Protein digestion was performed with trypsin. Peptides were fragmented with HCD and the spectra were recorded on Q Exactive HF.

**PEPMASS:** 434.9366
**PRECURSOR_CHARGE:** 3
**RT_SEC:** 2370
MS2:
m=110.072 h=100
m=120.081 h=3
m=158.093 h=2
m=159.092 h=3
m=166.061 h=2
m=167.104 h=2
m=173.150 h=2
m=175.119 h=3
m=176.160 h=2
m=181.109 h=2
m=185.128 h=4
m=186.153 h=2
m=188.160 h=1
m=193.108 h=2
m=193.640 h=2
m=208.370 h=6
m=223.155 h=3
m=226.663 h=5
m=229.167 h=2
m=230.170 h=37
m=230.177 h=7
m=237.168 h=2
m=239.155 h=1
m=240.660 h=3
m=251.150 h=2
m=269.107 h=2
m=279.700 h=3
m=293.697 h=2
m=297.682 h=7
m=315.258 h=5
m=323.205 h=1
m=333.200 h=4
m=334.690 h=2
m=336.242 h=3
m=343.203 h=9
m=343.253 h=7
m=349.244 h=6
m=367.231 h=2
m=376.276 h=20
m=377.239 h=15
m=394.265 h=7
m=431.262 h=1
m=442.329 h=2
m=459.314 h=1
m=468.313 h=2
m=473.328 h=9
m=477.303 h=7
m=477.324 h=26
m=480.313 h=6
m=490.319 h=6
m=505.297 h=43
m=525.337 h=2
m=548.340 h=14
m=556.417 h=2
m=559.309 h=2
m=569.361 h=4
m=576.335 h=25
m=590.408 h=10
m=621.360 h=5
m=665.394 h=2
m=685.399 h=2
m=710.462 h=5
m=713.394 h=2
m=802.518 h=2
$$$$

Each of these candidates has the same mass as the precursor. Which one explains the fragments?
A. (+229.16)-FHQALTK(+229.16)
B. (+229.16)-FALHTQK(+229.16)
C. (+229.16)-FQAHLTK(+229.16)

Option C, (+229.16)-FQAHLTK(+229.16). Match counts for b and y ions: 5 for A, 2 for B and 7 for C.

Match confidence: near certain
Interpreted peaks: imm(H) at 110.07; b2 at 505.30; intact tag at 230.17; y2 at 477.32; b3 at 576.34; y1 at 376.28; b1 at 377.24; a3 at 548.34; y3 at 590.41; a2 at 477.30; a1 at 349.24; imm(F) at 120.08; int. HL-CO at 223.16; int. HL at 251.15; a4 at 685.40; b4 at 713.39; b3-NH3 at 559.31; y2-H2O at 459.31